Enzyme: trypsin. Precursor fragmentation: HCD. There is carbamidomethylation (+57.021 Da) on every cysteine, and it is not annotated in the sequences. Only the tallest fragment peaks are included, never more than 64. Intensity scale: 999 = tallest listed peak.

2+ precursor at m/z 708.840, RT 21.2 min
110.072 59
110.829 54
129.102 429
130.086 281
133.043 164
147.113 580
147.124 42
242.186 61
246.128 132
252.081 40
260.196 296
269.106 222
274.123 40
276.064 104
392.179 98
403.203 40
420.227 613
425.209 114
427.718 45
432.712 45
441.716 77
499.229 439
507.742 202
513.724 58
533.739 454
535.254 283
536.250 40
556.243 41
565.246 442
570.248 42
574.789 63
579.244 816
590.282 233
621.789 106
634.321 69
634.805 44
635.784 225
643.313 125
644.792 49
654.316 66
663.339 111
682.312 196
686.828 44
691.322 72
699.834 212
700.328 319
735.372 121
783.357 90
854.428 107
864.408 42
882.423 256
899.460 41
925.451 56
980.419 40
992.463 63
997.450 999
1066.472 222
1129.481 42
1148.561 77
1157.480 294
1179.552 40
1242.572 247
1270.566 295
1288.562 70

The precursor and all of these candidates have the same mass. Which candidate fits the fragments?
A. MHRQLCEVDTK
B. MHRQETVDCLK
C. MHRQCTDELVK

Answer: B (MHRQETVDCLK). b and y ions matched: 11 for A, 25 for B and 11 for C.

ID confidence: confident, 99%
Peak assignments: imm H = 110.072; y1-H2O = 129.102; y1-NH3 = 130.086; imm C(cam) = 133.043; y1 = 147.113; y2-H2O = 242.186; int. CL-CO = 246.128; y2 = 260.196; b2 = 269.106; int. CL = 274.123; int. DC = 276.064; b6++ = 392.179; y3-NH3 = 403.203; y3 = 420.227; b3 = 425.209; y7++ = 432.712; b7++ = 441.716; b8++ = 499.229; y4 = 535.254; y9++ = 574.789; b9++ = 579.244; y5 = 634.321; y10-NH3++ = 634.805; b10++ = 635.784; y10++ = 643.313; a5 = 654.316; b5 = 682.312; prec-H2O++ = 699.834; prec-NH3++ = 700.328; y6 = 735.372; b6 = 783.357; a7 = 854.428; y7 = 864.408; b7 = 882.423; b8-NH3 = 980.419; y8 = 992.463; b8 = 997.450; a9 = 1129.481; y9 = 1148.561; b9 = 1157.480; a10 = 1242.572; b10 = 1270.566